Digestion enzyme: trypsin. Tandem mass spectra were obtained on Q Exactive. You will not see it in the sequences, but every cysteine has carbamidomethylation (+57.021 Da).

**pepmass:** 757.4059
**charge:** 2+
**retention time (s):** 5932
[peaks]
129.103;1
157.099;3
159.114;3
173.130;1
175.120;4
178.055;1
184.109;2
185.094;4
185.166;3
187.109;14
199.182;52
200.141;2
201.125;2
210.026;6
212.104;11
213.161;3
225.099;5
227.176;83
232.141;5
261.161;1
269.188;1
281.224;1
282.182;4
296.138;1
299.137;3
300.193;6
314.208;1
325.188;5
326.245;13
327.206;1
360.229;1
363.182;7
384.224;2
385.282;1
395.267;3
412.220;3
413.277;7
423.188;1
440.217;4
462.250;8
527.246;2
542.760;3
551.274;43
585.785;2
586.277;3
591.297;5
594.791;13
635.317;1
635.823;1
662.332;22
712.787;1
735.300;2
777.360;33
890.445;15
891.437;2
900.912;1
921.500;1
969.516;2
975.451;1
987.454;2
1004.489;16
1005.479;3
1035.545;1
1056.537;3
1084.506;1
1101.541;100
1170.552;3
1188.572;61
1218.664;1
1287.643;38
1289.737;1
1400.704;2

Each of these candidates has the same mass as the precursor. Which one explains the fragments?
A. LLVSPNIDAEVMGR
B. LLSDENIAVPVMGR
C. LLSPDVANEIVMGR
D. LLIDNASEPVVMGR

LLVSPNIDAEVMGR, choice A. The number of matched b and y ions is 17 for A, 8 for B, 8 for C and 7 for D.

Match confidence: very strong, 99%
Identified fragments:
- y1, 175.120
- y2, 232.141
- y3, 363.182
- y4, 462.250
- y5, 591.297
- y6, 662.332
- y7, 777.360
- y8, 890.445
- y9, 1004.489
- y10, 1101.541
- y10 2+, 551.274
- y11, 1188.572
- y11 2+, 594.791
- y12, 1287.643
- b2, 227.176
- b3, 326.245
- b4, 413.277
- y9-NH3, 987.454
- y10-NH3, 1084.506
- y10-NH3 2+, 542.760
- y11-H2O, 1170.552
- y11-H2O 2+, 585.785
- y11-NH3 2+, 586.277
- y12-H2O 2+, 635.317
- b4-H2O, 395.267
- b10-NH3, 1035.545
- a2, 199.182
- a4, 385.282
- int SP-CO, 157.099
- int VS-CO, 159.114
- int PN-CO, 184.109
- int SP, 185.094
- int LV-CO, 185.166
- int VS, 187.109
- int PN, 212.104
- int LV, 213.161
- int LVS-H2O, 282.182
- int SPN, 299.137
- int LVS, 300.193
- int PNI, 325.188
- int SPNI, 412.220
- int PNID, 440.217
- y12-H2O 2+ isotope, 635.823